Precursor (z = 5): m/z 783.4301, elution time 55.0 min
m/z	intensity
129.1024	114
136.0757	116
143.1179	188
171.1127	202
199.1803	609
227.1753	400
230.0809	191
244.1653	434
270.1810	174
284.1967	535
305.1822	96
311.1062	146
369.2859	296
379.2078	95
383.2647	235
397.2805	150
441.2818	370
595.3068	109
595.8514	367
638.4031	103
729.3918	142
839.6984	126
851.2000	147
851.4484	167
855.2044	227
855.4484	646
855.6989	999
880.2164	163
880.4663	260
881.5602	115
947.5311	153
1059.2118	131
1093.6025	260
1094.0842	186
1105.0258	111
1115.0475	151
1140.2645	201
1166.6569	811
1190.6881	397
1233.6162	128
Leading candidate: LLGIVPEANDGHLATLLPM[+15.9949]LHTESALPPDGRPTLLPK
Probability correct: 60%
Alternatives: none found
Fragment assignments:
| m/z | ion |
|---|---|
| 244.1653 | y2 +PK |
| 881.5602 | y8 |
| 441.2818 | y8^2 |
| 1190.6881 | y11 +PPD |
| 595.8514 | y11^2 |
| 729.3918 | y20^3 |
| 227.1753 | b2 +LL |
| 284.1967 | b3 +G |
| 397.2805 | b4 +I |
| 129.1024 | y1-H2O |
| 199.1803 | a2 |
| 369.2859 | a4 |
| 270.1810 | internal-GIV |
| 379.2078 | internal-GHLA |
| 383.2647 | internal-LGIV |

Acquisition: Biological source: Homo sapiens. The digest was prepared with trypsin. Ions fragmented via HCD.